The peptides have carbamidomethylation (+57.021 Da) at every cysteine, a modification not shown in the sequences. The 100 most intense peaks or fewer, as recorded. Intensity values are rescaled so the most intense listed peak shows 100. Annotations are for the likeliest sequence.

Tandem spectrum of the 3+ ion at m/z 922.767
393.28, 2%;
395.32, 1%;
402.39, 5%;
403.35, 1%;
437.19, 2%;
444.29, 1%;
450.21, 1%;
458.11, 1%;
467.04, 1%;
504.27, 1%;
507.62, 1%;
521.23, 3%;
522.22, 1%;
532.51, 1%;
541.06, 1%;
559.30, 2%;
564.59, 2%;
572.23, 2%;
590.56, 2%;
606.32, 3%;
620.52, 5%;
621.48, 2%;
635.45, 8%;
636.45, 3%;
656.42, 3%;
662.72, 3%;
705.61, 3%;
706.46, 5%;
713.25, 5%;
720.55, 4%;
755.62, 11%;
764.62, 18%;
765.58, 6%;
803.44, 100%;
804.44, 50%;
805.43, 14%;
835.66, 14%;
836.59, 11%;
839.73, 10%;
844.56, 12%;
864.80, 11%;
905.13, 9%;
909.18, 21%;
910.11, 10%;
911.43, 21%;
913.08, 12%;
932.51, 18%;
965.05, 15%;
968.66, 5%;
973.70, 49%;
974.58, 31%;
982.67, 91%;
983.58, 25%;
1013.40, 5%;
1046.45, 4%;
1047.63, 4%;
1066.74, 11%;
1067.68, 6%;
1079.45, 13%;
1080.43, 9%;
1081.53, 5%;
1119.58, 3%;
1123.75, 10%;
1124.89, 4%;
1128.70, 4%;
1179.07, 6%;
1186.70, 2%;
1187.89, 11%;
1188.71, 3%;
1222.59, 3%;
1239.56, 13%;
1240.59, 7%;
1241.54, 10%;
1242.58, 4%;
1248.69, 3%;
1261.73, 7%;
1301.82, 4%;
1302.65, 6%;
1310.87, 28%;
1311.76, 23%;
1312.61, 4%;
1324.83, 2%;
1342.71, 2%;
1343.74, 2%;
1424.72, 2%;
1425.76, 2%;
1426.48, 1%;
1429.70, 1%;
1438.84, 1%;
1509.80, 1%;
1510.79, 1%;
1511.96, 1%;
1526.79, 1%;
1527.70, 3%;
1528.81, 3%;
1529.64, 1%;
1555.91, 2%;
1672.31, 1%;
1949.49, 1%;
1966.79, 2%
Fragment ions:
ion	m/z
y3 +M(ox)VK	393.28
y4 +Q	521.23
y5 +N	635.45
y6 +A	706.46
y7 +P	803.44
y7²⁺	402.39
y8 +E	932.51
y9 +F	1079.45
y10 +C	1239.56
y10²⁺	620.52
y12 +NA	1424.72
y16²⁺	913.08
b10	1128.70
b11 +I	1241.54
b12 +T	1342.71
b14 +NA	1527.70
b14²⁺	764.62
b15²⁺ +C	844.56
b17²⁺ +FE	982.67
b19²⁺ +PA	1066.74
b20²⁺ +N	1123.75
b21²⁺ +Q	1187.89
b23²⁺ +M(ox)V	1310.87
y10-NH3	1222.59
b14-H2O²⁺	755.62
b15-H2O²⁺	835.66
b16-H2O²⁺	909.18
b17-H2O²⁺	973.70
y4 iso1	522.22
y5 iso1	636.45
y7 iso1	804.44
y9 iso1	1080.43
y10 iso1	1240.59
b11 iso1	1242.58
b12 iso1	1343.74
y12 iso1	1425.76
b14 iso1	1528.81
Suggested sequence: AYHEQLTVADITNACFEPANQM(ox)VK (confidence 0.85); AYHEQLSVAEITNACFEPANQM(ox)VK (confidence 0.15)
Another sequence also explains some of the peaks.
Modified residues: oxidation on M22 | Formula: C119H184N32O40S2 | Matched intensity: 64% | Bonds covered: 13 of 23

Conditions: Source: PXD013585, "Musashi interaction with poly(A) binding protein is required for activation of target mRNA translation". Biological source: Xenopus laevis. Experimental condition: material: oocytes; extract: glutathione pull-down, in-gel tryptic digest. Proteolytic enzyme: trypsin. Instrument | LTQ Orbitrap Velos. Fragment m/z values are accurate only to about 0.5.